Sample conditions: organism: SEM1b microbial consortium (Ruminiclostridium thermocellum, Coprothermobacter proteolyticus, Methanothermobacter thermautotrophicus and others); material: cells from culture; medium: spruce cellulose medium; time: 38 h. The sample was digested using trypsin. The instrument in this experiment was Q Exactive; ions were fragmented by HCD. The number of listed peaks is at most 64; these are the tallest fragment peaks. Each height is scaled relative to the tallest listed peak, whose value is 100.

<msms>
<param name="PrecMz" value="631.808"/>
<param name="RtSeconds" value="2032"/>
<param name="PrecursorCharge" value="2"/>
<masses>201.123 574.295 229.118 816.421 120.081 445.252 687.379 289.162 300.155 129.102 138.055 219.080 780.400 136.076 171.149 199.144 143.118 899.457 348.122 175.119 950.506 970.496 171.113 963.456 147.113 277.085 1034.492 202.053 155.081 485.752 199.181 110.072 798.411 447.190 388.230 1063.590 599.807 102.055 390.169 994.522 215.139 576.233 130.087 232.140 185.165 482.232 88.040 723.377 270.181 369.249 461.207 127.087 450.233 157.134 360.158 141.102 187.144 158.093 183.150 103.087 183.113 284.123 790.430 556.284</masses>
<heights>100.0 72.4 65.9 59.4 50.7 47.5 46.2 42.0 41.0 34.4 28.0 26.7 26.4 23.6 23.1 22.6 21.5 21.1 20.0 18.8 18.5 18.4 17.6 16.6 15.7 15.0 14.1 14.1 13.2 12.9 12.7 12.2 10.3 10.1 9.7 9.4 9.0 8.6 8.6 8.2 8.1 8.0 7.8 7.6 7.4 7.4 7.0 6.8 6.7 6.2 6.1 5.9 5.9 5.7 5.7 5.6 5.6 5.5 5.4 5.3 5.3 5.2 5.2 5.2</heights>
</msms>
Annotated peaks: 88.040 (a1), 102.055 (imm(E)), 158.093 (y1-NH3), 175.119 (y1), 201.123 (a2), 219.080 (internal AM(ox)), 229.118 (b2), 232.140 (y2), 277.085 (internal M(ox)E), 289.162 (y3), 300.155 (b3), 348.122 (internal AM(ox)E), 388.230 (y4), 390.169 (internal M(ox)EI), 445.252 (y5), 447.190 (b4), 450.233 (y9-CH4SO^2), 461.207 (internal LAM(ox)E), 482.232 (y9^2), 556.284 (y6-H2O), 574.295 (y6), 576.233 (b5), 599.807 (parent-CH4SO^2), 687.379 (y7), 798.411 (y8-H2O), 816.421 (y8), 899.457 (y9-CH4SO), 963.456 (y9), 970.496 (y10-CH4SO), 1034.492 (y10)
Peptide candidates: {"DLAM(ox)EIEGVGGR": "high, 99%"}
Chemical formula: C51H87N15O20S
Taxon: Coprothermobacter proteolyticus
Observed mass: 1261.601 Da
Residues whose order the peaks leave open: D1-L2